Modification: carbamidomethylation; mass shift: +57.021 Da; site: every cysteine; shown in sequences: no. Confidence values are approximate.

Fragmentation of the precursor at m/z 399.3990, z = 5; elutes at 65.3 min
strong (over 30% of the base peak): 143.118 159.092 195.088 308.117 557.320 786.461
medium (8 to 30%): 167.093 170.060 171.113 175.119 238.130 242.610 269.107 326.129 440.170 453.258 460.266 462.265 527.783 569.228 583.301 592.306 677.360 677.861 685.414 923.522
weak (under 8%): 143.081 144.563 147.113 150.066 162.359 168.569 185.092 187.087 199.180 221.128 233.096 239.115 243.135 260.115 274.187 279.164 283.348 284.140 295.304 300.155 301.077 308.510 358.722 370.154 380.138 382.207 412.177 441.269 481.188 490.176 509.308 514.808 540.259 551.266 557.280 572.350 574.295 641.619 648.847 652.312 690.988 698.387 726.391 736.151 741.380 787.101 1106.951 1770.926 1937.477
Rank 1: HGMWGAGLEMHTKPWVR
Match confidence: 0.99
Other candidates: none close
Mods: none; Theoretical neutral mass: 1991.9611 Da; Explained intensity: 72%; Bond coverage: 14 of 16; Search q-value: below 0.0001; Observed mass: 1991.959 Da; Order not shown by the fragments: H1-G2, W4-G5
Assignments: 143.118 int. GL-28, 159.092 immonium W, 167.093 a2, 171.113 int. GL, 175.119 y1, 195.088 b2, 239.115 int. HT, 243.135 int. LE, 269.107 int. MH, 274.187 y2, 279.164 y4^2, 284.140 int. PW, 300.155 int. GLE, 308.117 b3-18, 308.510 y7^3, 326.129 b3, 370.154 int. MHT, 453.258 y7-18^2, 460.266 y3, 462.265 y7^2, 527.783 y8^2, 557.320 y4, 569.228 b5, 583.301 y9-18^2, 592.306 y9^2, 648.847 y10^2, 677.360 y11^2, 677.861 y11^2 13C, 685.414 y5, 786.461 y6, 923.522 y7

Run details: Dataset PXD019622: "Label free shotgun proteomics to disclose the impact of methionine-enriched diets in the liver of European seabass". In terms of species, the sample is from Dicentrarchus labrax. The sample: material: liver; time: 85 days of feeding. Proteins were subjected to digestion with trypsin. Recorded on Q Exactive.